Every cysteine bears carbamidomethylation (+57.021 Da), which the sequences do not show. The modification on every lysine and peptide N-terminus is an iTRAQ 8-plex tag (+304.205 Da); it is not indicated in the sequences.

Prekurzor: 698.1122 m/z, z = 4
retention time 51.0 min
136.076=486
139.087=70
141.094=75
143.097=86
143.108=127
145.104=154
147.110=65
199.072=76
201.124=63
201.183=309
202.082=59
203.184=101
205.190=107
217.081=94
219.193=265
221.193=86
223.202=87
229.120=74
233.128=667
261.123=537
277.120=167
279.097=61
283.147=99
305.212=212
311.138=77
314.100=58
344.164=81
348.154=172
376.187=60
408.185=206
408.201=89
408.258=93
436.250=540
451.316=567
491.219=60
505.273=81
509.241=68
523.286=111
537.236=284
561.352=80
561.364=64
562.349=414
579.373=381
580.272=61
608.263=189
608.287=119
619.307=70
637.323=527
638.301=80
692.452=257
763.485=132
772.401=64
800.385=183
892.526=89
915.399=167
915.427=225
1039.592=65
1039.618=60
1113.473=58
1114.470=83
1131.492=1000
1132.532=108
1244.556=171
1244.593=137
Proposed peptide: MSNYDTDLFVPYFEAIQK
Confidence: very high, 99%
Runners-up: -
PTMs: only the fixed ones
Chemical formula: C115[13C]14H193N27[15N]2O37S
Precursor mass error: -1.7 ppm
Matched intensity: 68%
Backbone bonds with an ion: 13 of 17
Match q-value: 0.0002
Protein match: Alanine--tRNA ligase (AARS1, A0ABI7WAV0)
Protein positions: 255-272
Organism: Felis catus
Measured neutral mass: 2788.420 Da
Order not fixed by the main ion series: T6-D7, F9-Y12
Marked peaks:
136.076=486 (imm(Y))
139.087=70 (n/a)
141.094=75 (n/a)
143.097=86 (n/a)
143.108=127 (n/a)
145.104=154 (n/a)
147.110=65 (n/a)
199.072=76 (DT-18 internal)
201.124=63 (n/a)
201.183=309 (n/a)
202.082=59 (SN internal)
203.184=101 (n/a)
205.190=107 (n/a)
217.081=94 (DT internal)
219.193=265 (n/a)
221.193=86 (n/a)
223.202=87 (n/a)
229.120=74 (n/a)
233.128=667 (PY-28 internal)
261.123=537 (PY internal)
277.120=167 (n/a)
279.097=61 (YD internal)
283.147=99 (n/a)
305.212=212 (intact tag)
311.138=77 (YF internal)
314.100=58 (n/a)
344.164=81 (n/a)
348.154=172 (FEA internal)
376.187=60 (DLF internal)
408.185=206 (n/a)
408.201=89 (n/a)
408.258=93 (a1)
436.250=540 (b1)
451.316=567 (y1)
491.219=60 (n/a)
505.273=81 (b2-18)
509.241=68 (n/a)
523.286=111 (b2)
537.236=284 (n/a)
561.352=80 (n/a)
561.364=64 (y2-18)
562.349=414 (y2-17)
579.373=381 (y2)
580.272=61 (n/a)
608.263=189 (PYFEA internal)
608.287=119 (n/a)
619.307=70 (b3-18)
637.323=527 (b3)
638.301=80 (n/a)
692.452=257 (y3)
763.485=132 (y4)
772.401=64 (n/a)
800.385=183 (b4)
892.526=89 (y5)
915.399=167 (n/a)
915.427=225 (b5)
1039.592=65 (n/a)
1039.618=60 (y6)
1113.473=58 (b7-18)
1114.470=83 (b7-17)
1131.492=1000 (b7)
1132.532=108 (n/a)
1244.556=171 (n/a)
1244.593=137 (b8)

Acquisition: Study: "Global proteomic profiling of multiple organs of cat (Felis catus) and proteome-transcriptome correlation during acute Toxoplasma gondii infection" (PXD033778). Sample from Felis catus. Sample conditions: time: 7 days post-infection. Proteolytic enzyme: trypsin. Acquisition was done on TripleTOF 5600.